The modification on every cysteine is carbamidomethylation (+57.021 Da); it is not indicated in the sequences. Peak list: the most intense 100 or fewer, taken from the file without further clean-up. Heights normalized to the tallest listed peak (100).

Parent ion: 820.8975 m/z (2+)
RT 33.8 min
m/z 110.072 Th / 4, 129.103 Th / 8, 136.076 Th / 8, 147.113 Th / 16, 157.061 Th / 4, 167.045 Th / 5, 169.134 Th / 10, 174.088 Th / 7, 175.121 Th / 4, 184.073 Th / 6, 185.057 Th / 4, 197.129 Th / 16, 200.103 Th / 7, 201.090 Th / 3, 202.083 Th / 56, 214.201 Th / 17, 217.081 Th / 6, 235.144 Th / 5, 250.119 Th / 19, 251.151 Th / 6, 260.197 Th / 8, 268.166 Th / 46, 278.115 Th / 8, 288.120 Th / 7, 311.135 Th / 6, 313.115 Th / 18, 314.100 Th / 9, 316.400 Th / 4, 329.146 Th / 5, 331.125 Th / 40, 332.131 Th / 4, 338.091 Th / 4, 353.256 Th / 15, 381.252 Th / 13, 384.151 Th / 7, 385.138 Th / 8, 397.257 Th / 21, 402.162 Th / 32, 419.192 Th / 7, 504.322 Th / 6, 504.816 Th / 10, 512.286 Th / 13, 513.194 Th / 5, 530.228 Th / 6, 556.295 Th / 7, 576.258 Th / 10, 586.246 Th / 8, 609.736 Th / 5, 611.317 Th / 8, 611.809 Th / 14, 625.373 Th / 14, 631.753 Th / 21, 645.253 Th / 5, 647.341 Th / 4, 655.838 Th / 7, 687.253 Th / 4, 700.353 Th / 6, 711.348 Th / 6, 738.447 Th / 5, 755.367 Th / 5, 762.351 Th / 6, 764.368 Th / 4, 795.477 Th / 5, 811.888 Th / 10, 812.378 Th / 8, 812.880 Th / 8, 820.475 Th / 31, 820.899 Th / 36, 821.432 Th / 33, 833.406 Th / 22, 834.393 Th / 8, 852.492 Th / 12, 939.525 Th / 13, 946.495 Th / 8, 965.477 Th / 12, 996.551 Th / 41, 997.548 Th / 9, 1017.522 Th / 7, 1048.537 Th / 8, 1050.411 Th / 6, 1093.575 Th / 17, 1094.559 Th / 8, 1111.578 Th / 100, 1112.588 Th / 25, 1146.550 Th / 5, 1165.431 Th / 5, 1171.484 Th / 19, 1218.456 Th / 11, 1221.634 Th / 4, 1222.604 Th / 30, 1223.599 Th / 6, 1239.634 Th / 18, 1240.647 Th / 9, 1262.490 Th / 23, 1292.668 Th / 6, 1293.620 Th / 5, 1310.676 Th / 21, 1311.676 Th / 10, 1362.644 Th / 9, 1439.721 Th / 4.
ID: NSEAQN[+0.9840]GSGGILDHIK
Probability: 0.99
Modified residues: deamidation on N6 | Formula: C67H109N21O27 | Monoisotopic mass: 1639.7802 Da | Precursor error: +0.2 ppm | Backbone bonds with an ion: 14 of 15 | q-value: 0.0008 | Source protein: Uncharacterized protein LOC100149772 (si:dkey-58f10.13, A0A8M1QVE1) | Species: Danio rerio
Explained peaks: 147.11 is y1; 260.20 is y2; 397.26 is y3; 512.29 is y4; 625.37 is y5; 738.45 is y6; 795.48 is y7; 852.49 is y8; 939.53 is y9; 996.55 is y10; 1111.58 is y11; 556.30 is y11++; 1239.63 is y12; 1310.68 is y13; 655.84 is y13++; 1439.72 is y14; 202.08 is b2; 331.13 is b3; 402.16 is b4; 530.23 is b5; 645.25 is b6; 129.10 is y1-H2O; 1093.58 is y11-H2O; 1094.56 is y11-NH3; 1221.63 is y12-H2O; 1222.60 is y12-NH3; 611.32 is y12-H2O++; 611.81 is y12-NH3++; 1292.67 is y13-H2O; 1293.62 is y13-NH3; 711.35 is y14-H2O++; 755.37 is y15-NH3++; 184.07 is b2-H2O; 185.06 is b2-NH3; 313.12 is b3-H2O; 314.10 is b3-NH3; 384.15 is b4-H2O; 385.14 is b4-NH3; 513.19 is b5-NH3; 174.09 is a2; 811.89 is precursor-H2O++; 812.38 is precursor-NH3++; 820.90 is precursor++; 200.10 is int AQ; 217.08 is int SE; 251.15 is int HI; 288.12 is int SEA; 311.14 is int EAQ-H2O; 329.15 is int EAQ; 110.07 is Imm-H; 332.13 is b3 isotope; 812.88 is precursor-NH3++ isotope; 997.55 is y10 isotope; 1112.59 is y11 isotope; 1223.60 is y12-NH3 isotope; 1240.65 is y12 isotope; 1311.68 is y13 isotope

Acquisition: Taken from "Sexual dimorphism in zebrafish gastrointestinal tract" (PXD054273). The analysed material came from Danio rerio. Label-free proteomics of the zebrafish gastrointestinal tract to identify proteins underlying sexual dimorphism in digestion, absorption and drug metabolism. Recorded for this sample: material: gastrointestinal tract. Protease used: trypsin. Fragmentation by HCD; spectra measured on Q Exactive HF.